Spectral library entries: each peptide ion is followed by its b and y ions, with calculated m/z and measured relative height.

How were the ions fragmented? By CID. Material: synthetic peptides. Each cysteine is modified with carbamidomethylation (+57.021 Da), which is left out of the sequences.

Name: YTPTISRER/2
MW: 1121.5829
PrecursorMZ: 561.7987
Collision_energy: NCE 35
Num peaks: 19
175.1190 79 y1
265.1183 43 b2
274.1510 2 y4^2
304.1616 20 y2
330.6930 9 y5^2
362.1711 3 b3
381.2169 10 y6^2
410.2216 6 b7^2
429.7432 999 y7^2
460.2627 8 y3
463.2187 10 b4
480.2671 102 y8^2
547.2947 58 y4
576.3028 1 b5
660.3787 27 y5
761.4265 14 y6
819.4359 18 b7
858.4792 131 y7
948.4785 157 b8

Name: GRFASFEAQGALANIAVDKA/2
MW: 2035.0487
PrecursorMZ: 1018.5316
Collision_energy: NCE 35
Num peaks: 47
333.1768 152 y3
361.1983 41 b3
432.2354 241 b4
432.2453 241 y4
493.2875 21 y10^2
503.2824 355 y5
519.2674 81 b5
526.2514 31 b10^2
561.7700 54 b11^2
616.3665 174 y6
618.3120 129 b12^2
621.3461 19 y13^2
653.8306 97 b13^2
666.3358 209 b6
710.8521 166 b14^2
730.4094 311 y7
759.4016 72 y15^2
767.3940 545 b15^2
795.3784 879 b7
801.4465 440 y8
802.9126 378 b16^2
802.9175 378 y16^2
838.4361 104 y17^2
852.4468 200 b17^2
866.4155 386 b8
909.9603 172 b18^2
914.5306 302 y9
974.0078 475 b19^2
985.5677 238 y10
994.4741 669 b9
1042.5891 318 y11
1051.4956 251 b10
1122.5327 751 b11
1170.6477 125 y12
1235.6167 976 b12
1241.6848 376 y13
1306.6538 932 b13
1370.7274 106 y14
1420.6968 556 b14
1517.7958 69 y15
1533.7809 999 b15
1604.8180 911 b16
1604.8279 911 y16
1675.8650 150 y17
1703.8864 907 b17
1818.9133 845 b18
1822.9333 73 y18

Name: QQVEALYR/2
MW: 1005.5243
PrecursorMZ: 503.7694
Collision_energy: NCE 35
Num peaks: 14
175.1190 110 y1
257.1244 65 b2
338.1823 999 y2
356.1928 21 b3
375.7109 132 y6^2
451.2664 671 y3
485.2354 32 b4
522.3035 705 y4
556.2725 3 b5
651.3461 662 y5
669.3566 15 b6
750.4145 321 y6
832.4199 12 b7
878.4730 4 y7

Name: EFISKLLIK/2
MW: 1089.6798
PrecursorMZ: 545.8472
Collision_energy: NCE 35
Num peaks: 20
260.1969 136 y2
277.1183 279 b2
307.7336 2 y5^2
351.2496 45 y6^2
373.2809 107 y3
390.2024 54 b3
407.7917 324 y7^2
416.2524 2 b7^2
472.7944 5 b8^2
477.2344 24 b4
481.3259 559 y8^2
486.3650 233 y4
605.3293 20 b5
614.4600 181 y5
701.4920 999 y6
718.4134 53 b6
814.5760 778 y7
831.4974 122 b7
944.5815 249 b8
961.6445 9 y8